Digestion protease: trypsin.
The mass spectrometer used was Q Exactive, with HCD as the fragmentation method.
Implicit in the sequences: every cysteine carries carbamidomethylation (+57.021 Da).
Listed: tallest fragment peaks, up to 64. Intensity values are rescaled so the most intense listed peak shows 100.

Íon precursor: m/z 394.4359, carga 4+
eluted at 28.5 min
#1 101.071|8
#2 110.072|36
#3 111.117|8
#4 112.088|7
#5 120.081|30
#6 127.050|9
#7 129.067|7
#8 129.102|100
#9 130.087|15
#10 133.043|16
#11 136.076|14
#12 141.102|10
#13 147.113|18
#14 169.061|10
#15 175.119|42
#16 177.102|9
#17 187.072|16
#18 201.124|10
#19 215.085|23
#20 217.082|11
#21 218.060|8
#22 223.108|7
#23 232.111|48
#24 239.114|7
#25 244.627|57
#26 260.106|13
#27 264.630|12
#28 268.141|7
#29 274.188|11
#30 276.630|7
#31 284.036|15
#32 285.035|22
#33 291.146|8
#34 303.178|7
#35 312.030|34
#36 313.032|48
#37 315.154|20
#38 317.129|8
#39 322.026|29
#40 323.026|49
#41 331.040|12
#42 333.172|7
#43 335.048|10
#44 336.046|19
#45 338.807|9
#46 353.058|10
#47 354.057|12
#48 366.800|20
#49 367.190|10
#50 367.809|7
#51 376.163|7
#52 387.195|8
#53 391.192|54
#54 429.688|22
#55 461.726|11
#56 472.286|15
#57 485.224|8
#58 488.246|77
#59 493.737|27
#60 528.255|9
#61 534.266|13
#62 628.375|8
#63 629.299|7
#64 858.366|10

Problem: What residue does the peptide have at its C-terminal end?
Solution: R, arginine.

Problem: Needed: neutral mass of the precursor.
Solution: M = (m/z − 1.00728) × 4 = 1573.714 Da.

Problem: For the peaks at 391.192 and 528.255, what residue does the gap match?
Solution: Between the peaks lies a gap of 137.063, matching histidine (H), for which the residue mass is 137.059.

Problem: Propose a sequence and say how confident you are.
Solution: CVTDIKNDTHSER - 99%

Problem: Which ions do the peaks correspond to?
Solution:
175.119: y1 +R
391.192: y3 +SE
528.255: y4 +H
264.630: y4^2
629.299: y5 +T
315.154: y5^2
858.366: y7 +ND
429.688: y7^2
493.737: y8^2 +K
367.190: y9^3 +I
260.106: b2 +CV
485.224: y8-NH3^2
133.043: a1
232.111: a2
110.072: immonium H
112.088: immonium R-NH3